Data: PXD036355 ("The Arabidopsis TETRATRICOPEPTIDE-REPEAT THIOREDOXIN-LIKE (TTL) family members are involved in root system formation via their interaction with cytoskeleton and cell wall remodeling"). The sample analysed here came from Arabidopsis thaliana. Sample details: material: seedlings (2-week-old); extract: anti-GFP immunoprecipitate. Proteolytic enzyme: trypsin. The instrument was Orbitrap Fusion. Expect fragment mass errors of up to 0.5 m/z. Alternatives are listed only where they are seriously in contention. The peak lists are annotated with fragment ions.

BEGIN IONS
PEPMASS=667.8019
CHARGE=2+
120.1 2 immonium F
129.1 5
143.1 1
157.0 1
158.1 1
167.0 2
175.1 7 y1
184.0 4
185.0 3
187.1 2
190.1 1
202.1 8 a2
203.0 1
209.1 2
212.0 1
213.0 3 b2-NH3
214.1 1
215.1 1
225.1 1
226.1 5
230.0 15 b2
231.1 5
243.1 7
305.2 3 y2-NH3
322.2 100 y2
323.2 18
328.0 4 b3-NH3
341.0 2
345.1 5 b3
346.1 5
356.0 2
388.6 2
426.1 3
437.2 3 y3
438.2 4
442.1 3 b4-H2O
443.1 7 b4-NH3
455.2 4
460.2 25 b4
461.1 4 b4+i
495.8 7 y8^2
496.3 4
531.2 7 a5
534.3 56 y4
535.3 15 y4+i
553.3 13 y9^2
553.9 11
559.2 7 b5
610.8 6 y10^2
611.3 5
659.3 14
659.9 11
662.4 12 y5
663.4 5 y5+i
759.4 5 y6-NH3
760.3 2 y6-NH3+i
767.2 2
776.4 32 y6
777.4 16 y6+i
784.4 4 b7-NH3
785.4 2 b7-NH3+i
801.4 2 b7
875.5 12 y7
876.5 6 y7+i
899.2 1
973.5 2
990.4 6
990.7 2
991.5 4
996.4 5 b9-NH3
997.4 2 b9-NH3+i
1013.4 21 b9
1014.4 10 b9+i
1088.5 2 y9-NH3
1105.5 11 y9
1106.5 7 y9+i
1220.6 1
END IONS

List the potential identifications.
NDDDVNKPDFR
Match confidence: confident